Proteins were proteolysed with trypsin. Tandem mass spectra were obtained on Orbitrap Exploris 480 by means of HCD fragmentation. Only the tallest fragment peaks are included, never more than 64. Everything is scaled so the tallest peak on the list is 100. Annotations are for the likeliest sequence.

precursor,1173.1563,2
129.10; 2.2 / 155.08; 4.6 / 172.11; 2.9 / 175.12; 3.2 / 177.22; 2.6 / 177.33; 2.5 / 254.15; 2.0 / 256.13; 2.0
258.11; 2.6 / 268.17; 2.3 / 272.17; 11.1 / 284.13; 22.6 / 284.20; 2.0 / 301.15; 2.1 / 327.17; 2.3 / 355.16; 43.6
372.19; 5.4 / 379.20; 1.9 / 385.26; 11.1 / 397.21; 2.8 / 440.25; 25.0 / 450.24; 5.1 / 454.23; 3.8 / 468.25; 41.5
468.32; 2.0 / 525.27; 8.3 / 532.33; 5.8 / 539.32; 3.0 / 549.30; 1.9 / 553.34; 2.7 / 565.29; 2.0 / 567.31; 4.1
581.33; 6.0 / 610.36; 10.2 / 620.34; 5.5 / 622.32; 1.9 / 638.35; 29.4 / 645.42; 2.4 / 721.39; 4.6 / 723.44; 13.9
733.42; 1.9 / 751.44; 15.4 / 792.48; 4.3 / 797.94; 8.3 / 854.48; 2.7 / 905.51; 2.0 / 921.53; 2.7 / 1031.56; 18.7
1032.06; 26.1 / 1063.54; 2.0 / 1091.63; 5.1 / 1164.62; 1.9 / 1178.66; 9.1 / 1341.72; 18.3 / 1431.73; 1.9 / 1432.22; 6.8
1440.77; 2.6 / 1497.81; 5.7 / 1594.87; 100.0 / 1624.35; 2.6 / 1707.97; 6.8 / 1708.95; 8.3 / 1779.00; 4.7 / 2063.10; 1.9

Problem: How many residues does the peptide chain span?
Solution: A total of 22 residues.

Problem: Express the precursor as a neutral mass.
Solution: Result 2344.298 Da; calc: (m/z − 1.00728) × 2.

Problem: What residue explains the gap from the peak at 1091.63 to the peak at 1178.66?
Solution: The separation is 87.03, consistent with serine (S) at residue mass 87.03.

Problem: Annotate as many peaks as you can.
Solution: y1 175.12, y3 385.26, y4 532.33, y5 645.42, y6 792.48, y7 921.53, y9 1091.63, y10 1178.66, y11 1341.72, y13 1497.81, y14 1594.87, y14^2 797.94, y15 1707.97, y15^2 854.48, y16 1779.00, y19^2 1031.56, b3 284.20, b6 567.31, b7 638.35, b8 751.44, b10 905.51, b6-H2O 549.30, b7-H2O 620.34, b8-H2O 733.42, a6 539.32, a7 610.36, a8 723.44, PG internal 155.08, PGV internal 254.15, GEA internal 258.11, GIP internal 268.17, PGE internal 284.13, PGEA internal 355.16, IPGE internal 397.21, PGEAL internal 468.25, y19^2 13C 1032.06

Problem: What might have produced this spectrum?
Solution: LGIPGEALPGVYSGLEFLFPIR
Posterior probability: 98%
Could also be: none

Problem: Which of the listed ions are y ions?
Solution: y1, y3, y4, y5, y6, y7, y9, y10, y11, y13, y14, y15, y16 and y19.